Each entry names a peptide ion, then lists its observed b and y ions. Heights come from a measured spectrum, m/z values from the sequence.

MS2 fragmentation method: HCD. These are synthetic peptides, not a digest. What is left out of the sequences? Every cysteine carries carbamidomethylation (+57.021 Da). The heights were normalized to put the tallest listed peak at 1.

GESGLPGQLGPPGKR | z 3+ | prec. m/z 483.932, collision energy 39
- 175.1190  0.21 = y1
- 187.0713  0.29 = b2
- 229.1477  0.01 = y4 2+
- 274.1034  0.03 = b3
- 277.6741  0.08 = y5 2+
- 303.2139  0.01 = y2
- 306.1848  0.05 = y6 2+
- 331.1248  0.02 = b4
- 360.2354  0.05 = y3
- 362.7269  0.03 = y7 2+
- 426.7561  0.02 = y8 2+
- 444.2089  0.02 = b5
- 455.2669  0.06 = y9 2+
- 457.2881  0.27 = y4
- 503.7932  0.32 = y10 2+
- 554.3409  0.52 = y5
- 560.3353  0.02 = y11 2+
- 611.3624  1.00 = y6
- 724.4464  0.48 = y7
- 852.5050  0.09 = y8
- 909.5265  0.34 = y9
- 1006.5792  0.25 = y10

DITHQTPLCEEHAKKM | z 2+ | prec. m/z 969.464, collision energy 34
- 229.1183  0.21 = b2
- 278.1533  0.63 = y2
- 330.1660  0.06 = b3
- 406.2483  0.43 = y3
- 467.2249  0.66 = b4
- 477.2854  0.27 = y4
- 595.2834  1.00 = b5
- 614.3443  0.37 = y5
- 696.3311  0.87 = b6
- 731.3250  0.23 = b12 2+
- 743.3868  0.13 = y6
- 766.8436  0.09 = b13 2+
- 804.8847  0.50 = y13 2+
- 830.8911  0.41 = b14 2+
- 855.4085  0.41 = y14 2+
- 872.4294  0.10 = y7
- 894.9385  0.47 = b15 2+
- 906.4680  0.10 = b8
- 1032.4601  0.14 = y8
- 1066.4987  0.25 = b9
- 1195.5413  0.12 = b10
- 1242.5969  0.85 = y10
- 1324.5837  0.16 = b11
- 1343.6447  0.48 = y11
- 1471.7032  0.11 = y12

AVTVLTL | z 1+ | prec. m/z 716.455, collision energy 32
- 171.1128  0.26 = b2
- 233.1496  0.23 = y2
- 272.1605  1.00 = b3
- 346.2336  0.08 = y3
- 371.2289  0.55 = b4
- 484.3130  0.12 = b5
- 585.3607  0.06 = b6

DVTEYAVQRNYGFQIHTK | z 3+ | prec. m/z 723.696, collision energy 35
- 147.1128  0.29 = y1
- 215.1026  1.00 = b2
- 248.1605  0.42 = y2
- 316.1503  0.33 = b3
- 385.2194  0.79 = y3
- 445.1929  0.12 = b4
- 498.3035  0.17 = y4
- 626.3621  0.08 = y5
- 632.3333  0.17 = y10 2+
- 696.3625  0.25 = y11 2+
- 745.8968  0.29 = y12 2+
- 773.4304  0.12 = y6
- 781.4153  0.50 = y13 2+
- 830.4519  0.17 = y7
- 862.9470  0.71 = y14 2+
- 927.4683  0.38 = y15 2+
- 977.9921  0.54 = y16 2+
- 993.5153  0.08 = y8
- 1107.5582  0.04 = y9

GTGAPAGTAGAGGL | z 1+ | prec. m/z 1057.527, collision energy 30
- 216.0979  0.01 = b3
- 246.1448  0.03 = y3
- 287.1350  0.06 = b4
- 317.1819  0.02 = y4
- 374.2034  0.07 = y5
- 384.1878  0.06 = b5
- 445.2405  0.11 = y6
- 455.2249  0.15 = b6
- 512.2463  0.05 = b7
- 546.2882  0.07 = y7
- 603.3097  0.14 = y8
- 613.2940  0.07 = b8
- 674.3468  0.03 = y9
- 684.3311  0.10 = b9
- 741.3526  0.05 = b10
- 771.3995  1.00 = y10
- 812.3897  0.09 = b11
- 842.4366  0.05 = y11
- 869.4112  0.03 = b12
- 899.4581  0.04 = y12
- 926.4326  0.02 = b13